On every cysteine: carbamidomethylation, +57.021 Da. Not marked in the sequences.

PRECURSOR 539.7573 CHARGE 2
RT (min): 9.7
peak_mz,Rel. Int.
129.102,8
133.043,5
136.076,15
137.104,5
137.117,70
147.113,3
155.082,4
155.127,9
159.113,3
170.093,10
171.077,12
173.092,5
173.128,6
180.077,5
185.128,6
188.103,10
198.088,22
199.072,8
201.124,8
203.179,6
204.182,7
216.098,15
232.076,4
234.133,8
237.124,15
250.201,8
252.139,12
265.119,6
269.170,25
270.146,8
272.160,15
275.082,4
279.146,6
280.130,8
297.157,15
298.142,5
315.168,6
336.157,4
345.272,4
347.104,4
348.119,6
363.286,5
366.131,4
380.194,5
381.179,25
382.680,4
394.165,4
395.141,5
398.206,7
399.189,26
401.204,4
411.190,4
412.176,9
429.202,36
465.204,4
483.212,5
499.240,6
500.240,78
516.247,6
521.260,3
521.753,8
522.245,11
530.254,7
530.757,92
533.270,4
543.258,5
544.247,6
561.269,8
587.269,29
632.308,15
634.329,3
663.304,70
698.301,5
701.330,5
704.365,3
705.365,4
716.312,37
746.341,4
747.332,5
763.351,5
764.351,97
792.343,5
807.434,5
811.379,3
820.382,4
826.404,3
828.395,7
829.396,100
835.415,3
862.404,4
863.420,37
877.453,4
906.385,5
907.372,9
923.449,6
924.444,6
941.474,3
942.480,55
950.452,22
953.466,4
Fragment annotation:
* 155.13 = y1 +K[Label:13C(6)15N(2)]
* 269.17 = y2 +N
* 429.20 = y3 +C
* 500.24 = y4 +A
* 663.30 = y5 +Y
* 764.35 = y6 +T
* 382.68 = y6++
* 863.42 = y7 +V
* 950.45 = y8 +S
* 216.10 = b2 +QS
* 315.17 = b3 +V
* 137.12 = y1-H2O
* 411.19 = y3-H2O
* 412.18 = y3-NH3
* 483.21 = y4-NH3
* 746.34 = y6-H2O
* 747.33 = y6-NH3
* 198.09 = b2-H2O
* 199.07 = b2-NH3
* 297.16 = b3-H2O
* 298.14 = b3-NH3
* 398.21 = b4-H2O
* 399.19 = b4-NH3
* 561.27 = b5-H2O
* 632.31 = b6-H2O
* 792.34 = b7-H2O
* 906.39 = b8-H2O
* 907.37 = b8-NH3
* 188.10 = a2
* 530.76 = precursor-H2O++
* 173.13 = VT-CO internal
* 201.12 = VT internal
* 232.08 = AC internal
* 237.12 = TY-CO internal
* 265.12 = TY internal
* 275.08 = CN internal
* 336.16 = TYA internal
* 395.14 = YAC internal
* 133.04 = imm. C(cam)
* 136.08 = imm. Y
Top candidate: QSVTYACNK[Label:13C(6)15N(2)] (99%)
Theoretical neutral mass: 1077.5004 Da; Share of listed intensity explained: 59%; Protein: Complement decay-accelerating factor (CD55, P08174); Residues: 247-255; Observed mass: 1077.500 Da

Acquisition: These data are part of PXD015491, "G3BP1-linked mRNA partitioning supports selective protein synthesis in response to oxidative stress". Species sampled: Homo sapiens. Recorded for this sample: strain: PC-3; material: cells; extract: streptavidin pull-down of APEX-biotinylated proteins; silac mix: light empty-vector APEX control and heavy APEX-G3BP1. Digestion of the proteins employed trypsin. Acquired on Orbitrap Fusion Lumos with HCD.